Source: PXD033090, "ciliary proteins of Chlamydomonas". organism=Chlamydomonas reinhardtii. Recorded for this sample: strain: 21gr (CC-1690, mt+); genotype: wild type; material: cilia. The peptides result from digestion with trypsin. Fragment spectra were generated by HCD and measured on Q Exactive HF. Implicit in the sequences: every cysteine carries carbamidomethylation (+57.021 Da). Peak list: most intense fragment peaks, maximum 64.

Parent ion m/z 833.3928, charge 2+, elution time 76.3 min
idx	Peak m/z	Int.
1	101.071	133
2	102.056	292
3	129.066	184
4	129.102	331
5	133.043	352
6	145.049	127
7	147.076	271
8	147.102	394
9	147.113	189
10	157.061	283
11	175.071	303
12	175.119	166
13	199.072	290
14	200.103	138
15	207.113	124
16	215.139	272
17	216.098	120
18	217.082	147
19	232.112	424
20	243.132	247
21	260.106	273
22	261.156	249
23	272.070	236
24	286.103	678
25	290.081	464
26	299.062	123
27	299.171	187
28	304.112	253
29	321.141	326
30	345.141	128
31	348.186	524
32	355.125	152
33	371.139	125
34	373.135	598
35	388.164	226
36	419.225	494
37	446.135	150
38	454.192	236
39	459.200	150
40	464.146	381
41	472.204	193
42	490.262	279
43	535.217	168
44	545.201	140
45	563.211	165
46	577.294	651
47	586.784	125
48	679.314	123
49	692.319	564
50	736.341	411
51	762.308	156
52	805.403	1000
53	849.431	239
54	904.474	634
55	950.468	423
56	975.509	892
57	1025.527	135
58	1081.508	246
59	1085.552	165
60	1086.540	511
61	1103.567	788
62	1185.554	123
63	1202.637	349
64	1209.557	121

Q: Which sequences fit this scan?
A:
1. SSECVQAVLDSAASNK (firm, 99%)

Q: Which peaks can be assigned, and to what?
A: 101.071: immonium Q, 102.056: immonium E, 129.102: y1-18, 133.043: immonium C(cam), 147.076: a2, 147.113: y1, 157.061: b2-18, 175.071: b2, 199.072: internal SE-18, 200.103: internal QA, 217.082: internal SE, 232.112: internal CV-28, 260.106: internal CV, 261.156: y2, 272.070: internal EC-18, 286.103: b3-18, 290.081: internal EC, 299.171: internal VQA, 304.112: b3, 345.141: internal DSAA, 348.186: y3, 388.164: internal CVQ, 419.225: y4, 446.135: b4-18, 459.200: internal CVQA, 464.146: b4, 490.262: y5, 535.217: a5, 545.201: b5-18, 563.211: b5, 577.294: y6, 692.319: y7, 762.308: b7, 805.403: y8, 904.474: y9, 975.509: y10, 1085.552: y11-18, 1086.540: y11-17, 1103.567: y11, 1202.637: y12
Further peaks fit a co-eluting peptide: LEESQMTLGSMATNR [z=2] - 175.119: y1, 243.132: b2, 679.314: y6, 736.341: y7, 950.468: y9, 1081.508: y10